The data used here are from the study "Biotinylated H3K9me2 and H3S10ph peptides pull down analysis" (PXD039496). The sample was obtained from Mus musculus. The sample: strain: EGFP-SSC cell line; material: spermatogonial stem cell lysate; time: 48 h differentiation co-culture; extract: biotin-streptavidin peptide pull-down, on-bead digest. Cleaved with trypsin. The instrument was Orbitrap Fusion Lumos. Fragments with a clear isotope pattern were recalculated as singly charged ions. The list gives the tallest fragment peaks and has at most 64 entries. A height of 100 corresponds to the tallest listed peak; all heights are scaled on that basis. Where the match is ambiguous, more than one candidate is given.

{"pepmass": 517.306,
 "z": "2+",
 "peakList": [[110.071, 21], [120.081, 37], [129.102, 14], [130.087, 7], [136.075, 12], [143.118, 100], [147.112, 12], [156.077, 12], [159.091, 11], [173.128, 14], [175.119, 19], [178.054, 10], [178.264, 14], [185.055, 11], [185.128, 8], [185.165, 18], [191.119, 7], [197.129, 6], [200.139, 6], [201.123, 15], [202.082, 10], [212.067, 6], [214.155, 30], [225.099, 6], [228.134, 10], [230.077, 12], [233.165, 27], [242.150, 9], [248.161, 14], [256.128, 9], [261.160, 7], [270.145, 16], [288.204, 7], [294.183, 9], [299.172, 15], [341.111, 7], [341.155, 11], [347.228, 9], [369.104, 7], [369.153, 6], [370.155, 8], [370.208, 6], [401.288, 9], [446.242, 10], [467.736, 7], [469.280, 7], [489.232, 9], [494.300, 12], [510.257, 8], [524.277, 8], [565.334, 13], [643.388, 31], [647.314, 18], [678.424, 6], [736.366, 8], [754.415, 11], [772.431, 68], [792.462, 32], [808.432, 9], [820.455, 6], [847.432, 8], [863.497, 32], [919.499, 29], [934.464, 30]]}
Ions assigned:
120.081  imm(F)
129.102  y1-H2O
130.087  y1-NH3
143.118  a1
147.112  y1
214.155  a2
242.150  b2
248.161  y2
299.172  internal ANL
347.228  y3
370.208  internal ANLA
446.242  internal NLAF
469.280  b4
494.300  y4
565.334  y5
678.424  y6
792.462  y7
863.497  y8
Peptide call: (+57.02)-IANLAFVTK
ID confidence: fairly confident
Formula: C48H80N12O13
Bonds covered: 8 of 8
Protein: Putative helicase MOV-10 (Mov10, P23249)
Residues: 63-71
Organism: Mus musculus
Precursor neutral mass: 1032.597 Da
Order taken from the database: none